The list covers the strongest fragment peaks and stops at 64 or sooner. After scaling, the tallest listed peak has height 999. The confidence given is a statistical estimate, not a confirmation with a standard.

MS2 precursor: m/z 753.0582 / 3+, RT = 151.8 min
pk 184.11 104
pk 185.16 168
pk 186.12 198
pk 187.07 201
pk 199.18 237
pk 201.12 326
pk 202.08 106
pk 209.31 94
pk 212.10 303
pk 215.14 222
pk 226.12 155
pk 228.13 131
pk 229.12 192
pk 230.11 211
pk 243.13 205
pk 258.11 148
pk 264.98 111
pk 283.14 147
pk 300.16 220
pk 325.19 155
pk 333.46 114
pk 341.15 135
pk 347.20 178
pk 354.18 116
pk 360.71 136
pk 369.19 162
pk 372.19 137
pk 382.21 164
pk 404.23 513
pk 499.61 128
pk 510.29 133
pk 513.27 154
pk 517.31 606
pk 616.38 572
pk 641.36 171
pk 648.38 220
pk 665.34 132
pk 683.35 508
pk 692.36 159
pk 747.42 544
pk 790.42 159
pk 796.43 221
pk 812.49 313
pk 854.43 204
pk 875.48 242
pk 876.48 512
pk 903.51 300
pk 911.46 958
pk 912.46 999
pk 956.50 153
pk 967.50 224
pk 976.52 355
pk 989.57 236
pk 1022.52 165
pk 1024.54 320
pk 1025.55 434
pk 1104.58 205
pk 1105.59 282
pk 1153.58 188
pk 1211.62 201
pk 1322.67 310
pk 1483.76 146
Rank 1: RPDLNSIDLEGATQMVIGTAR
Estimated probability: 0.99
Other candidates: none
Precursor error: -0.2 ppm
Bonds covered: 13 of 20
Order not fixed by the main ion series: R1-D3, L4-S6, G11-A12, T19-R21
Ions assigned:
ion	m/z
b8 M+1	912.46
b8	911.46
y5	517.31
y6	616.38
y7	747.42
y4	404.23
b6	683.35
y9	976.52
b9	1024.54
internal-GAT-H2O	212.10
y11 M+1	1105.59
y8	875.48
b7	796.43
internal-LEG	300.16
internal-GAT	230.11
y11	1104.58
b10	1153.58
y3	347.20
b3	369.19
internal-EGA	258.11
b6-H2O	665.34

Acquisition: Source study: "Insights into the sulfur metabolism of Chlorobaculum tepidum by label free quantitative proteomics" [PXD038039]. Sample species: Chlorobaculum tepidum TLS. Sample conditions: material: whole cell lysate; time: 40 hours post incubation. The protease used was trypsin. Method used for fragmentation: HCD.